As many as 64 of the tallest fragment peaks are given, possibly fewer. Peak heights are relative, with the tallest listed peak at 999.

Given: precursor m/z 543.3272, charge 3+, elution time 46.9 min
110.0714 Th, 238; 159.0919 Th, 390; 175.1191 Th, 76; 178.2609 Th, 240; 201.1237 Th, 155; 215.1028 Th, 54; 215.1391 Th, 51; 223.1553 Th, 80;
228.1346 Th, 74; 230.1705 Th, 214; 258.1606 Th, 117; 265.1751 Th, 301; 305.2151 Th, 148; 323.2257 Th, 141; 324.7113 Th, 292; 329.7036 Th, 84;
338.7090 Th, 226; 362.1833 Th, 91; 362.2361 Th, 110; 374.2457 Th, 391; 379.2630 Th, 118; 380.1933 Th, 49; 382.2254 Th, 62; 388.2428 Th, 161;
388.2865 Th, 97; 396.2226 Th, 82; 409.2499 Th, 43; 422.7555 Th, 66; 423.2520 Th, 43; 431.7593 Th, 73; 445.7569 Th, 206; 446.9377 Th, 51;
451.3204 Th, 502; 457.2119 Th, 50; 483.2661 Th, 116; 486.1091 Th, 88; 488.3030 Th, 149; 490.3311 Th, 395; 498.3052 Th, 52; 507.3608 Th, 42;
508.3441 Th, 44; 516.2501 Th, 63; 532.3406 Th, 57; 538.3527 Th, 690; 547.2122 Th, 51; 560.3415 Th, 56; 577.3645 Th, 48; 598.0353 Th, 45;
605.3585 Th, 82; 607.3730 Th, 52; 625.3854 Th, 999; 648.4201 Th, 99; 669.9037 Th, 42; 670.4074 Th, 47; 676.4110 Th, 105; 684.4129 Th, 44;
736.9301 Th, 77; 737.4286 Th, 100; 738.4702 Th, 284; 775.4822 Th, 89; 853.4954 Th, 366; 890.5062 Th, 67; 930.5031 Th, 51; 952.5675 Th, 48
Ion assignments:
451.3204  y1 +K(tmtpro)
538.3527  y2 +S
625.3854  y3 +S
738.4702  y4 +L
853.4954  y5 +D
952.5675  y6 +V
490.3311  b2 +GK(tmtpro)
676.4110  b3 +W
338.7090  b3++
775.4822  b4 +V
388.2428  b4++
890.5062  b5 +D
445.7569  b5++
607.3730  y3-H2O
329.7036  b3-H2O++
648.4201  a3
201.1237  int LS
215.1028  int VD
159.0919  immonium W
305.2151  cleaved tag
Ranked matches:
- GK(tmtpro)WVDLSSK(tmtpro): 99%
Monoisotopic mass: 1626.9590 Da | Error: +0.5 ppm | Share of listed intensity explained: 54% | Source protein: Myosin-binding protein C, cardiac-type (Mybpc3, O70468) | Location: 192-200 | Protein's organism: Mus musculus | Precursor neutral mass: 1626.960 Da | Order taken from the database: G1-K2

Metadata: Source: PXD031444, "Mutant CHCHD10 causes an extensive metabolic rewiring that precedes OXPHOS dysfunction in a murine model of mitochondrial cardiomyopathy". The analysed material came from Mus musculus. The enzyme used for digestion was trypsin. Recorded with HCD fragmentation (instrument: Orbitrap Fusion Lumos).